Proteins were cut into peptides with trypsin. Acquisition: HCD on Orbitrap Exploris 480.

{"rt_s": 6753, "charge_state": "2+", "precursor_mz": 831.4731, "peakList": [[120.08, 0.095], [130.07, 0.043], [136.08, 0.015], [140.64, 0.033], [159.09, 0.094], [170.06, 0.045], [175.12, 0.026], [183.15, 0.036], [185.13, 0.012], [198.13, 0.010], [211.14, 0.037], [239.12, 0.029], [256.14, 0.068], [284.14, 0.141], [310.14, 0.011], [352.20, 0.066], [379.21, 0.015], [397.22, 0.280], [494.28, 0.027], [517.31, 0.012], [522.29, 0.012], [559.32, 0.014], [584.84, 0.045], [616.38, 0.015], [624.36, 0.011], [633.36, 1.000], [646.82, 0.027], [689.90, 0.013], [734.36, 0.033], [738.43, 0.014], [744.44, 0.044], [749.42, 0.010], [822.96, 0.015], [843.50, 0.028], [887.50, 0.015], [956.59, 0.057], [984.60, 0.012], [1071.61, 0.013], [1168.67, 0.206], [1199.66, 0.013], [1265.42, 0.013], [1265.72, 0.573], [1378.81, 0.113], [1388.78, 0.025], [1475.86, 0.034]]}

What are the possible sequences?
WPLPPDLVQVLTGAR, probability 99%

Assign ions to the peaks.
159.09: imm(W), 175.12: y1, 183.15: int PL-CO, 211.14: int PL, 256.14: a2, 284.14: b2, 310.14: int PPD, 379.21: b3-H2O, 397.22: b3, 494.28: b4, 517.31: y5, 522.29: int PPDLV, 584.84: y11 2+, 616.38: y6, 624.36: y12-H2O 2+, 633.36: y12 2+, 689.90: y13 2+, 738.43: y14 2+, 744.44: y7, 822.96: parent-NH3 2+, 843.50: y8, 956.59: y9, 1071.61: y10, 1168.67: y11, 1265.72: y12, 1378.81: y13, 1475.86: y14

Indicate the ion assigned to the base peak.
Ion y12 2+ is the peak at m/z 633.36: the last 12 residues (PPDLVQVLTGAR), charge 2+.

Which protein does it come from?
Formamidopyrimidine-DNA glycosylase (mutM, A1BAN2), residues 35 to 49.